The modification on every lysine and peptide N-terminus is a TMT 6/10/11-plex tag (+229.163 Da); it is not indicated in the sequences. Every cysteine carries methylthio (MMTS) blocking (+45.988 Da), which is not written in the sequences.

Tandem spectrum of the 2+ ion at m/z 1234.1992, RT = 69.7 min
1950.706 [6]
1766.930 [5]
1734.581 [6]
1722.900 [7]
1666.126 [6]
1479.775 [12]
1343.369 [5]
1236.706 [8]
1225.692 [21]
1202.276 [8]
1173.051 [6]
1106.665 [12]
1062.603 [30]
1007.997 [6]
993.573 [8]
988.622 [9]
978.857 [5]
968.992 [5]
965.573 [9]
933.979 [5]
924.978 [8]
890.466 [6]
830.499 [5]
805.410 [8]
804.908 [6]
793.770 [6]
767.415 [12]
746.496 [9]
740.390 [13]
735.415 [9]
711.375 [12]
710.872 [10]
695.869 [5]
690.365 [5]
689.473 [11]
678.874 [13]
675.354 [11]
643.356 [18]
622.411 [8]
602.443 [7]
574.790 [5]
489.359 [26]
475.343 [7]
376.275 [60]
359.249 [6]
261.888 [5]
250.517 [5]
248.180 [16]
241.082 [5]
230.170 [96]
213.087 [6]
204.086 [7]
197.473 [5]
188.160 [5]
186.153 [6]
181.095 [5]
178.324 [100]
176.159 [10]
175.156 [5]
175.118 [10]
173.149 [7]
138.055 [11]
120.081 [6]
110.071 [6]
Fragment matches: 376.275 y1; 489.359 y2; 602.443 y3; 689.473 y4; 746.496 y5; 988.622 y7; 993.573 b5; 1106.665 b6; 1479.775 b9; 740.390 b9++; 804.908 b10++; 359.249 y1-NH3; 1225.692 precursor-NH3++; 120.081 imm(F); 230.170 whole tag; 805.410 b10++ 13C
Leading candidate: DKSGFIEEDELGSILK
How sure: 99%
Other possibilities: -
Elemental formula: C102[13C]12H186N21[15N]3O35
Precursor error: +0.5 ppm
Intensity explained: 40%
Cleavages seen: 9 of 15
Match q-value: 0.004
Protein match: Parvalbumin alpha (Pvalb, P32848)
Residues: 54-69

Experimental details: This sample is of Mus musculus origin. Experimental condition: strain: C57BL/6J; material: quadriceps muscle; extract: TiO2 phosphopeptide enrichment (acetyl-lysine flow-through); sex: female; mixed groups: young, aged, aged + Corylin, pooled reference. Protease: trypsin. Analysis was carried out on Orbitrap Fusion Lumos.